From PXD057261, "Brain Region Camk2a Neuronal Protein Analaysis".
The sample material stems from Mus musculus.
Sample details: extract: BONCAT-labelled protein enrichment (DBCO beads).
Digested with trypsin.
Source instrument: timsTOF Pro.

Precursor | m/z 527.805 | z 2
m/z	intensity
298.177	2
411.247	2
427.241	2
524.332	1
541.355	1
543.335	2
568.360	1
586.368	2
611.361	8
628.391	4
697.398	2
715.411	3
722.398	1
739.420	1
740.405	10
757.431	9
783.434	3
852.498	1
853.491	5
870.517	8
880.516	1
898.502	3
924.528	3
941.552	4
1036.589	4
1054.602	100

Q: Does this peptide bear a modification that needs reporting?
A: Yes, namely acetylation on the N-terminus.

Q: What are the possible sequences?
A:
1) (ac)-AALESLRPR | 0.99

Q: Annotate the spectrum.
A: b3 = 298.177 | y3-NH3 = 411.247 | y7-NH3++ = 427.241 | y4-NH3 = 524.332 | y4 = 541.355 | y5-NH3 = 611.361 | y5 = 628.391 | y6-H2O = 739.420 | y6-NH3 = 740.405 | y6 = 757.431 | b7 = 783.434 | y7-H2O = 852.498 | y7-NH3 = 853.491 | y7 = 870.517 | y8-NH3 = 924.528 | y8 = 941.552 | precursor = 1054.602